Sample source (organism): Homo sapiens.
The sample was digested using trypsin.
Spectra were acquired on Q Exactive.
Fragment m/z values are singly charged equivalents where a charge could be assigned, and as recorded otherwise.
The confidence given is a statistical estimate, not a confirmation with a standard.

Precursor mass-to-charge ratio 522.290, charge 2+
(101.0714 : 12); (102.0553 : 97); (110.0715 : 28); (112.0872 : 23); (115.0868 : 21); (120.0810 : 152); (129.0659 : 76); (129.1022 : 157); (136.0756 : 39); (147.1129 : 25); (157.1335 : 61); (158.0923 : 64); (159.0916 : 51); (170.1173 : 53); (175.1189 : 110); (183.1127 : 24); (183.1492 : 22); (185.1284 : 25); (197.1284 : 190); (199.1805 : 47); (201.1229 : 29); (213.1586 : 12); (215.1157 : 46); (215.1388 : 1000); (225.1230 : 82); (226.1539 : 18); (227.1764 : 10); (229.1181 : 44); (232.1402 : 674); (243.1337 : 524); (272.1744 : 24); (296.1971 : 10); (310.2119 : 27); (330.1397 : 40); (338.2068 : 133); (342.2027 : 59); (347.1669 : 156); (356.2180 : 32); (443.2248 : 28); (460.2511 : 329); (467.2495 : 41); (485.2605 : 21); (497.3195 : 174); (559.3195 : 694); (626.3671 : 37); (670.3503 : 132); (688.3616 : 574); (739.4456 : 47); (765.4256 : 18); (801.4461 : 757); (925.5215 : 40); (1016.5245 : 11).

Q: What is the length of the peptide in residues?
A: Residues: 9.

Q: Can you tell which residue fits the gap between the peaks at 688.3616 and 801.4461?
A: For a gap of 113.0845, the match is leucine or isoleucine (L/I), with residue mass 113.0841.

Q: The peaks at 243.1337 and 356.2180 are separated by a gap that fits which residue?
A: The observed gap, 113.0843, agrees with the residue mass of leucine or isoleucine (L/I), 113.0841.

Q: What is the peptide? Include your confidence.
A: EILEVLDGR (99%)

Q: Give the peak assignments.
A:
175.1189 y1
232.1402 y2
347.1669 y3
460.2511 y4
559.3195 y5
688.3616 y6
801.4461 y7
243.1337 b2
356.2180 b3
485.2605 b4
158.0923 y1-NH3
215.1157 y2-NH3
330.1397 y3-NH3
443.2248 y4-NH3
670.3503 y6-H2O
225.1230 b2-H2O
338.2068 b3-H2O
467.2495 b4-H2O
102.0553 a1
215.1388 a2
199.1805 int. IL-CO
201.1229 int. EV-CO
213.1586 int. VL
227.1764 int. IL
229.1181 int. EV
342.2027 int. LEV
112.0872 imm R-NH3